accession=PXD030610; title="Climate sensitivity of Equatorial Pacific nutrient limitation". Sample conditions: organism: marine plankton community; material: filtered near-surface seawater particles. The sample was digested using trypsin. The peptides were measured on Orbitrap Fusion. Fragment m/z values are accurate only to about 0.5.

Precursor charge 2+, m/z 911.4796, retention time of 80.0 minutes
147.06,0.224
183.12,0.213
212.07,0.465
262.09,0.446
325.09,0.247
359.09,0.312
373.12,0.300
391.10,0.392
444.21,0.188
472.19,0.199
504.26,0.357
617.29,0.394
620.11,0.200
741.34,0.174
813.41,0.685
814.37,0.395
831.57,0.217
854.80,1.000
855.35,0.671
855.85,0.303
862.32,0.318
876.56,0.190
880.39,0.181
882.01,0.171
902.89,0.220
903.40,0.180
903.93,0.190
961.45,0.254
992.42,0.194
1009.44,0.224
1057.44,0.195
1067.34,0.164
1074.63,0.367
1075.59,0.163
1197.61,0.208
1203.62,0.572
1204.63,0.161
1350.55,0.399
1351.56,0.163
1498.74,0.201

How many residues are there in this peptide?
Residue count: 15.

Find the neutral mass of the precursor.
It comes to 1820.945 Da, via (m/z − 1.00728) × 2.

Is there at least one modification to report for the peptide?
None.

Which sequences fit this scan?
IPNFFENFPVILEDK [firm]

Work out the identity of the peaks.
147.06: y1, 262.09: y2, 391.10: y3, 504.26: y4, 617.29: y5, 813.41: y7, 1074.63: y9, 1203.62: y10, 1350.55: y11, 854.80: y14(2+), 325.09: b3, 472.19: b4, 862.32: b7, 1009.44: b8, 373.12: y3-H2O, 1057.44: y9-NH3, 992.42: b8-NH3, 183.12: a2, 444.21: a4, 903.40: precursor-NH3(2+), 814.37: y7+i, 1075.59: y9+i, 1204.63: y10+i, 1351.56: y11+i